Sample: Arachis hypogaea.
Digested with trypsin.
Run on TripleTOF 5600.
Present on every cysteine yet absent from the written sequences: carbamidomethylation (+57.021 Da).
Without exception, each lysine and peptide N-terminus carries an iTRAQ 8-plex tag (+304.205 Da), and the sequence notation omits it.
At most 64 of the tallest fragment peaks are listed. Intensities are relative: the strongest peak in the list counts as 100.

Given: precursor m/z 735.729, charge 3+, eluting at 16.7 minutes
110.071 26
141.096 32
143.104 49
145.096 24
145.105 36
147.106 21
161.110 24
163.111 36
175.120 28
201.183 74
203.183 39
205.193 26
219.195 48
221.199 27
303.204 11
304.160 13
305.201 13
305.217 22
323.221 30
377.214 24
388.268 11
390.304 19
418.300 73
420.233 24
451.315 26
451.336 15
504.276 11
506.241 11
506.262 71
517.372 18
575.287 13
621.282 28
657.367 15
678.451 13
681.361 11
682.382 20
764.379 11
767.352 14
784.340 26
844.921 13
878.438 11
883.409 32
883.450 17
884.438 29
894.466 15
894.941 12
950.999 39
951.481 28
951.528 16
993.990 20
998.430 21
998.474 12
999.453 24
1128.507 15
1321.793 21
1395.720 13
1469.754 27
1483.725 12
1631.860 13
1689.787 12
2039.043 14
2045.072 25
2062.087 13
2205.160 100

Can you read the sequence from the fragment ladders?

In neutral form, the 3+ precursor at m/z 735.729 has a mass of 2204.165 Da.

Starting from water plus a proton (19.018), the y series reads from the C-terminus:
y1 175.120: +156.102 = R
y3 377.214: +202.094 = a gap, perhaps A + M, or T + T
y4 506.262: +129.048 = E
y5 621.282: +115.020 = D
y6 784.340: +163.058 = Y
y7 883.409: +99.069 = V
y8 998.430: +115.021 = D
MH+ minus the last y ion: 1206.74 = an unassigned stretch

From a start of one proton (1.007), the b ions read from the N-terminal end:
b1 418.300: +417.293 = L/I with the terminal +304.21
b2 517.372: +99.072 = V

b 517.372 plus y 998.430 differs from the neutral mass plus two protons by 690.38 = an unassigned stretch

Sequence with mass gaps: LV<gap 690.38>DVYDE<gap 202.094>R. L is written for L/I.

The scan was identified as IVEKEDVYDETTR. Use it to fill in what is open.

690.38: EK(+304.21)E, 690.386 by calculation
202.094: TT, 202.095 by calculation
Total: 2204.179 Da calculated, 2204.165 Da from the precursor.

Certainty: confident, 99%
Peak identities:
175.120	y_1
377.214	y_3
390.304	a_1
418.300	b_1
506.262	y_4
517.372	b_2
621.282	y_5
784.340	y_6
844.921	y_11(2+)
883.409	y_7
894.466	y_12(2+)
998.430	y_8